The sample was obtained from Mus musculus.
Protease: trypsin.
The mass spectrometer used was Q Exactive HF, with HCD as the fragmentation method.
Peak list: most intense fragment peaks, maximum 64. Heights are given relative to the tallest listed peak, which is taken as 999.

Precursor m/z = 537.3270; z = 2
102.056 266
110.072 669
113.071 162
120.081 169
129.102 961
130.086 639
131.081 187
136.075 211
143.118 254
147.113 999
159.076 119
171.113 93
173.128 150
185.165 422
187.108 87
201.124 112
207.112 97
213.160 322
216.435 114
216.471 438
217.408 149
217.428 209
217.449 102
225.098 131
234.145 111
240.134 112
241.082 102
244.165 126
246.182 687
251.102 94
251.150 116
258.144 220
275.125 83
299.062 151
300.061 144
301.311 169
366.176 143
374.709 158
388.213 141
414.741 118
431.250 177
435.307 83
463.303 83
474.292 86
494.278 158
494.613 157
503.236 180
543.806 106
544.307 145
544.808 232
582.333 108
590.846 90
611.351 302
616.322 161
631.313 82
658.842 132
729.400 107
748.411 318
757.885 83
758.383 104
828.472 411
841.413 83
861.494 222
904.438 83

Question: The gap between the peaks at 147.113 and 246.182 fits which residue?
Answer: Spacing 99.069 -> valine (V), residue mass 99.068.

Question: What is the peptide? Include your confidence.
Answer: VLLHHLDVK 0.99

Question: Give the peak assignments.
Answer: 147.113 is y1, 246.182 is y2, 474.292 is y4, 611.351 is y5, 748.411 is y6, 374.709 is y6(2+), 861.494 is y7, 431.250 is y7(2+), 213.160 is b2, 463.303 is b4, 828.472 is b7, 414.741 is b7(2+), 129.102 is y1-H2O, 130.086 is y1-NH3, 185.165 is a2, 435.307 is a4, 251.150 is int(LH), 275.125 is int(HH), 366.176 is int(HLD), 503.236 is int(HHLD), 110.072 is immonium H